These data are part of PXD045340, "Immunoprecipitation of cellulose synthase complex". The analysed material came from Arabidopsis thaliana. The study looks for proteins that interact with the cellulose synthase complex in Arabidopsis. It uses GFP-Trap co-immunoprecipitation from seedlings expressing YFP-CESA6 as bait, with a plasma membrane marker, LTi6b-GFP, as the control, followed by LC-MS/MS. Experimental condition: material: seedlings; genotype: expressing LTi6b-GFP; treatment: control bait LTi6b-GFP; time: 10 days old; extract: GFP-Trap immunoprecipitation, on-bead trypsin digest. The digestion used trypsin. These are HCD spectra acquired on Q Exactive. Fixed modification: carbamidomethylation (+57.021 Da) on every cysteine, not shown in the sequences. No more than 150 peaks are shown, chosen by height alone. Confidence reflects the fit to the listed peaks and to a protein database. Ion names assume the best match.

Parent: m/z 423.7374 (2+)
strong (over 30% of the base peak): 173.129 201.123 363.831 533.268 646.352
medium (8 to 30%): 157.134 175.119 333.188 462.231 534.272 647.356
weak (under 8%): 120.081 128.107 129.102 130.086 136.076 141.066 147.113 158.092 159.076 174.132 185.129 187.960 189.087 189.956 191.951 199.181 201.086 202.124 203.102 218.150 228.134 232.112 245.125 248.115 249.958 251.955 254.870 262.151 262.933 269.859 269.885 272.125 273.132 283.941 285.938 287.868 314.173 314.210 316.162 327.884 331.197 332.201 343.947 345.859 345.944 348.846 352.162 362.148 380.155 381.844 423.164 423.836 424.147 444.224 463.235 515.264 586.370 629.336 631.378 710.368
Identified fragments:
- 175.119: y1
- 262.151: y2
- 333.188: y3
- 462.231: y4
- 533.268: y5
- 646.352: y6
- 201.123: b2
- 314.210: b3
- 158.092: y1-NH3
- 245.125: y2-NH3
- 316.162: y3-NH3
- 444.224: y4-H2O
- 173.129: a2
- 141.066: internal AS-H2O
- 157.134: internal LA-CO
- 159.076: internal AS
- 185.129: internal LA
- 201.086: internal AE
- 272.125: internal AEA
- 314.173: internal LAE
- 174.132: a2 13C
- 202.124: b2 13C
- 463.235: y4 13C
- 534.272: y5 13C
- 647.356: y6 13C
Possible identities: {"SLLAEASR": "99%"}
Formula: C35H63N11O13
Calculated mass: 845.4607 Da
Explained intensity: 78%
Bonds covered: 6 of 7
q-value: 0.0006
Observed mass: 845.460 Da
Order not fixed by the main ion series: S1-L2